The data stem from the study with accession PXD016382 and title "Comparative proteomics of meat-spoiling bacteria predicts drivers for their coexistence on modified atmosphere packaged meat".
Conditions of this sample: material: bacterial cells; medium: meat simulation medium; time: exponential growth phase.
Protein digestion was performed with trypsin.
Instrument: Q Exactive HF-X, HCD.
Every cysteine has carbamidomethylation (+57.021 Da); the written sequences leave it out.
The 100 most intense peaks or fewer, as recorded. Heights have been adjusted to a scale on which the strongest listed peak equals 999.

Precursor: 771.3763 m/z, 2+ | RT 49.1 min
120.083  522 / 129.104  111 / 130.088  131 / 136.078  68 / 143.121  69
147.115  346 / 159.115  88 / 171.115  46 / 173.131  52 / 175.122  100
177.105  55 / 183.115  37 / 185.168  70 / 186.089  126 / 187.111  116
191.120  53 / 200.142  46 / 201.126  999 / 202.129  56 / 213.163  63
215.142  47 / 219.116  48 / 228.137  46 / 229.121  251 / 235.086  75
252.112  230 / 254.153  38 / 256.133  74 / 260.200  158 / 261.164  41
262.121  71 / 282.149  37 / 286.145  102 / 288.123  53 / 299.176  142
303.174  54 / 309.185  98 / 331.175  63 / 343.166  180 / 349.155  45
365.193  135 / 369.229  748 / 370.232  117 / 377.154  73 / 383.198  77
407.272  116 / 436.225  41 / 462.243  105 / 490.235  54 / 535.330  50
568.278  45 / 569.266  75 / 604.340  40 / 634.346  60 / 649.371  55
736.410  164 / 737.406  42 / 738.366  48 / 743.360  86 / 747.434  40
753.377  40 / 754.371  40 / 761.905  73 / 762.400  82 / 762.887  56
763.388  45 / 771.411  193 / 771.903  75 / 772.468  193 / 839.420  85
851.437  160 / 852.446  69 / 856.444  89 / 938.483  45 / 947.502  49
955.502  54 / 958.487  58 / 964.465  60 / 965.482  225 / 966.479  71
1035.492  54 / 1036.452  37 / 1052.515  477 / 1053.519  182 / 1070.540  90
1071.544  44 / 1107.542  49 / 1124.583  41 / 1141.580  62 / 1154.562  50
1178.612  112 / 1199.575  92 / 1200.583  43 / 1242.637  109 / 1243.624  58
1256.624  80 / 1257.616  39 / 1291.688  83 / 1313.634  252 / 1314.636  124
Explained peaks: 147.115: y1 +K, 260.200: y2 +I, 407.272: y3 +F, 535.330: y4 +Q, 649.371: y5 +N, 736.410: y6 +S, 851.437: y7 +D, 965.482: y8 +N, 1052.515: y9 +S, 1199.575: y10 +F, 1313.634: y12 +GG, 229.121: b2 +DI, 286.145: b3 +G, 343.166: b4 +G, 490.235: b5 +F, 129.104: y1-H2O, 130.088: y1-NH3, 1035.492: y9-NH3, 201.126: a2, 462.243: a5, 143.121: internal-IG-CO, 171.115: internal-IG, 228.137: internal-IGG, 261.164: internal-FI, 262.121: internal-GGF, 349.155: internal-FSN, 120.083: immonium F, 202.129: a2 iso1, 852.446: y7 iso1, 966.479: y8 iso1, 1053.519: y9 iso1, 1200.583: y10 iso1, 1314.636: y12 iso1
Candidates:
#1 DIGGFSNDSNQFIK - 0.99
Modified residues: none
Bonds covered: 12 of 13
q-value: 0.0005
Probable second peptide in the scan: QGITADVICVDPPR, 2+, precursor 770.91. Ions: 175.122: y1, 186.089: b2, 299.176: b3, 369.229: y3, 743.360: y6, 856.444: y7, 1070.540: y9, 1141.580: y10, 1242.637: y11